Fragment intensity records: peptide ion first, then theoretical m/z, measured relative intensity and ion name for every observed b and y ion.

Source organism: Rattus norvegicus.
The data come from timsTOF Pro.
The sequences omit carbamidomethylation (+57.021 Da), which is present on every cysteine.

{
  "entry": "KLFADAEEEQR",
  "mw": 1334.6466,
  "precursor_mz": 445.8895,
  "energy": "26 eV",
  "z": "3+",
  "mass_to_charge": [303.178, 389.255, 432.220, 460.292, 561.263, 575.319, 604.283, 646.356, 690.305, 761.342, 775.398, 904.441, 947.406],
  "int": [242, 227, 333, 522, 999, 469, 91, 564, 424, 246, 344, 276, 91],
  "annotation": ["y(2)", "b(3)", "y(3)", "b(4)", "y(4)", "b(5)", "y(10)^2", "b(6)", "y(5)", "y(6)", "b(7)", "b(8)", "y(8)"]
}

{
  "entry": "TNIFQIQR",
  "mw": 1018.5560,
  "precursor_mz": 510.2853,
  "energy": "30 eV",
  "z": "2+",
  "mass_to_charge": [216.098, 303.178, 329.182, 416.262, 544.320, 604.309, 691.389, 717.393, 804.473, 918.516],
  "int": [478, 492, 71, 642, 628, 385, 999, 457, 400, 200],
  "annotation": ["b(2)", "y(2)", "b(3)", "y(3)", "y(4)", "b(5)", "y(5)", "b(6)", "y(6)", "y(7)"]
}

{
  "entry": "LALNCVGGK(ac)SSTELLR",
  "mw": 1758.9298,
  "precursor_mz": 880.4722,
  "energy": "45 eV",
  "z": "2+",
  "mass_to_charge": [185.128, 288.203, 298.213, 401.287, 412.255, 530.330, 572.286, 631.377, 671.354, 718.409, 728.376, 785.397, 805.441, 955.503, 975.547, 1032.568, 1042.535, 1089.590, 1129.567, 1188.658, 1230.615, 1348.689, 1359.657, 1462.732, 1472.741, 1575.816, 1585.825, 1646.853],
  "int": [54, 93, 147, 200, 194, 117, 314, 164, 176, 198, 71, 57, 673, 33, 183, 253, 39, 999, 37, 236, 14, 114, 45, 45, 13, 47, 28, 8],
  "annotation": ["b(2)", "y(2)", "b(3)", "y(3)", "b(4)", "y(4)", "b(5)", "y(5)", "b(6)", "y(6)", "b(7)", "b(8)", "y(7)", "b(9)", "y(8)", "y(9)", "b(10)", "y(10)", "b(11)", "y(11)", "b(12)", "y(12)", "b(13)", "y(13)", "b(14)", "y(14)", "b(15)", "y(15)"]
}

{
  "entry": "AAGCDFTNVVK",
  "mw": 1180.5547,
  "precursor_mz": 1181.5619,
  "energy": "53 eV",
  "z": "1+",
  "mass_to_charge": [459.293, 560.340, 707.409, 723.277, 936.388, 1035.456],
  "int": [363, 288, 818, 666, 999, 530],
  "annotation": ["y(4)", "y(5)", "y(6)", "b(7)", "b(9)", "b(10)"]
}

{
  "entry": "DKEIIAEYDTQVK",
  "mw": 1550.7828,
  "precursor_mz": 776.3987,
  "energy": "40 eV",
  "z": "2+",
  "mass_to_charge": [244.129, 373.172, 374.240, 475.287, 486.256, 590.314, 599.340, 670.377, 753.378, 799.420, 882.420, 953.457, 1066.542, 1077.510, 1178.558, 1179.626, 1308.668, 1405.685],
  "int": [631, 616, 466, 961, 759, 293, 68, 421, 436, 406, 353, 999, 796, 173, 90, 218, 270, 315],
  "annotation": ["b(2)", "b(3)", "y(3)", "y(4)", "b(4)", "y(5)", "b(5)", "b(6)", "y(6)", "b(7)", "y(7)", "y(8)", "y(9)", "b(9)", "b(10)", "y(10)", "y(11)", "b(12)"]
}

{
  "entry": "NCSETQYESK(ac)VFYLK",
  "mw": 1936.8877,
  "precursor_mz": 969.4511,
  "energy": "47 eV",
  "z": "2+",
  "mass_to_charge": [260.197, 275.081, 362.113, 423.260, 491.155, 570.329, 592.203, 669.397, 720.262, 839.503, 883.325, 926.535, 1012.368, 1055.577, 1099.400, 1218.641, 1269.505, 1346.699, 1368.574, 1447.747, 1515.642, 1663.821],
  "int": [622, 473, 361, 383, 298, 999, 409, 351, 308, 218, 430, 351, 287, 53, 90, 229, 53, 159, 48, 170, 64, 202],
  "annotation": ["y(2)", "b(2)", "b(3)", "y(3)", "b(4)", "y(4)", "b(5)", "y(5)", "b(6)", "y(6)", "b(7)", "y(7)", "b(8)", "y(8)", "b(9)", "y(9)", "b(10)", "y(10)", "b(11)", "y(11)", "b(12)", "y(13)"]
}

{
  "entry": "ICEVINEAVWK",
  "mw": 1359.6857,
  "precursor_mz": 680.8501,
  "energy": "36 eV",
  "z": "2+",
  "mass_to_charge": [274.122, 333.192, 403.165, 432.261, 502.233, 503.298, 615.317, 632.340, 729.360, 746.383, 859.467, 929.440, 958.536, 1087.578, 1247.609],
  "int": [381, 712, 855, 683, 446, 280, 367, 532, 668, 618, 633, 359, 862, 999, 395],
  "annotation": ["b(2)", "y(2)", "b(3)", "y(3)", "b(4)", "y(4)", "b(5)", "y(5)", "b(6)", "y(6)", "y(7)", "b(8)", "y(8)", "y(9)", "y(10)"]
}

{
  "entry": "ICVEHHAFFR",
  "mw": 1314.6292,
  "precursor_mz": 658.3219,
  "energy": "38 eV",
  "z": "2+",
  "mass_to_charge": [274.122, 373.190, 469.256, 502.233, 540.293, 639.292, 677.352, 776.351, 814.411, 847.388, 943.453, 1042.522, 1202.552],
  "int": [239, 353, 185, 255, 337, 266, 999, 402, 391, 472, 402, 326, 407],
  "annotation": ["b(2)", "b(3)", "y(3)", "b(4)", "y(4)", "b(5)", "y(5)", "b(6)", "y(6)", "b(7)", "y(7)", "y(8)", "y(9)"]
}